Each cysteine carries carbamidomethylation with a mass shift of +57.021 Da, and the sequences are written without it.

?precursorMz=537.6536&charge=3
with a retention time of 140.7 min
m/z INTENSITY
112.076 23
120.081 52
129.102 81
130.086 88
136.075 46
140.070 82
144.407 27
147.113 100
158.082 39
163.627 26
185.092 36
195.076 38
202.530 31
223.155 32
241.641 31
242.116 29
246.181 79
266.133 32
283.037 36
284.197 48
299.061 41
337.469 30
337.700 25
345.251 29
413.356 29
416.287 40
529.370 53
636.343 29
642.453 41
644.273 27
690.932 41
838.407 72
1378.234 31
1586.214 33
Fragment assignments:
147.113: y(1)+
246.181: y(2)+
345.251: y(3)+
416.287: y(4)+
529.370: y(5)+
642.453: y(6)+
690.932: y(13)++
129.102: y(1)-H2O+
130.086: y(1)-NH3+
838.407: b(8)-H2O+
242.116: internal SGP
284.197: internal LAV
Suggested sequence: ETSGPLRDLLLAVVK [0.99]
Precursor mass error: -0.8 ppm
Share of listed intensity explained: 47%
Cleavages seen: 7 of 14
From protein: Annexin (ANXA5, A0A671YT50)
Protein positions: 230-244
Protein's organism: Sparus aurata
Precursor neutral mass: 1609.939 Da

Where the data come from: Sample species: Sparus aurata. Conditions of this sample: material: liver; trial: overcrowding; time: 54 days. The sample was digested using trypsin. Run on Q Exactive.